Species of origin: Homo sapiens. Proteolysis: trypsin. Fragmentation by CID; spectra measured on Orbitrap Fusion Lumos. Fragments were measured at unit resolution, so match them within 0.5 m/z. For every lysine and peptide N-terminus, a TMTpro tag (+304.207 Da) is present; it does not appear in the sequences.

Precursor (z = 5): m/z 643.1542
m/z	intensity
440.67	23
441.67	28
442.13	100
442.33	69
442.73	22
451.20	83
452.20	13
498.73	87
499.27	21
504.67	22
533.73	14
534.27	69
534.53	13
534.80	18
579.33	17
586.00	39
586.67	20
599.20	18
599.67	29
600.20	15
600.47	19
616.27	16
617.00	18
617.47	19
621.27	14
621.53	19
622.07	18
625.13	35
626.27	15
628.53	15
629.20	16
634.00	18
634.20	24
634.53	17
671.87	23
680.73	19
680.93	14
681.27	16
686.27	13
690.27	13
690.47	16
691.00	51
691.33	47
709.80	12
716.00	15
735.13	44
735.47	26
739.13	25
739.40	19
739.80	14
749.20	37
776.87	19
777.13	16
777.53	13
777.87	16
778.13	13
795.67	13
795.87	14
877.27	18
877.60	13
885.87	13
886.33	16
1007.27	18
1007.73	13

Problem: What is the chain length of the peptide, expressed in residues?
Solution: Peptide length = 19 residues.

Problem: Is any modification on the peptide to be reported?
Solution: No.

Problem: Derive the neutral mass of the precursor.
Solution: The expression (m/z − 1.00728) × 5 evaluates to 3210.735 Da.

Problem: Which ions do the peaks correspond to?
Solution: 451.20: y1; 442.33: y2 2+; 1007.73: b14 2+; 749.20: b10-H2O 2+ or b4; 452.20: y1 isotope

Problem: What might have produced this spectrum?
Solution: SDLEMQYETLQEELMALKK
Confidence: 99%

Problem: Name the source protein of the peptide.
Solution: Keratin, type I cytoskeletal 9 (KRT9, P35527), residues 272 to 290.